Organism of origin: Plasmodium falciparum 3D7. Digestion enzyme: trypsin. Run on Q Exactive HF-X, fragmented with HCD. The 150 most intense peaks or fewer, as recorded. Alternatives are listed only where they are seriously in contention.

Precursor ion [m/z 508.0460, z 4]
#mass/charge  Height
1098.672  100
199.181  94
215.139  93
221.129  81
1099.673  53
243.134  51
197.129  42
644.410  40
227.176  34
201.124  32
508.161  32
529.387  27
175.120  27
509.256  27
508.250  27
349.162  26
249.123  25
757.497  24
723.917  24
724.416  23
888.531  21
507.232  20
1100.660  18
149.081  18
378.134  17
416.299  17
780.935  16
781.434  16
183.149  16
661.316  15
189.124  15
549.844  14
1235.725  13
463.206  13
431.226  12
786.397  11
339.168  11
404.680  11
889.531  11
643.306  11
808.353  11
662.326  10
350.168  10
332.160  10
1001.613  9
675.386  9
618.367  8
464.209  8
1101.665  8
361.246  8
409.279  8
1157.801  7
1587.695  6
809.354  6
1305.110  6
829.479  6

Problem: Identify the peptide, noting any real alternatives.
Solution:
  ILEINPNHPIMIDLLKR: very high

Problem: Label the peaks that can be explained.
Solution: 175.120 [y1], 199.181 [a2], 215.139 [int. LE-CO], 227.176 [b2], 243.134 [int. LE], 349.162 [int. PNH], 350.168 [int. PNH iso1], 416.299 [y3], 463.206 [int. NPNH], 464.209 [int. NPNH iso1], 529.387 [y4], 549.844 [y9^2], 618.367 [y10^2], 644.410 [y5], 675.386 [y11^2], 723.917 [y12^2], 724.416 [y12^2 iso1], 757.497 [y6], 780.935 [y13^2], 781.434 [y13^2 iso1], 888.531 [y7], 889.531 [y7 iso1], 1001.613 [y8], 1098.672 [y9], 1099.673 [y9 iso1], 1235.725 [y10]

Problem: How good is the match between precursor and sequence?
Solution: A theoretical m/z of 508.0461 puts the error at -0.2 ppm.

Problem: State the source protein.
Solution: Endoplasmin, putative (PF3D7_1222300, Q8I0V4), residues 700 to 716.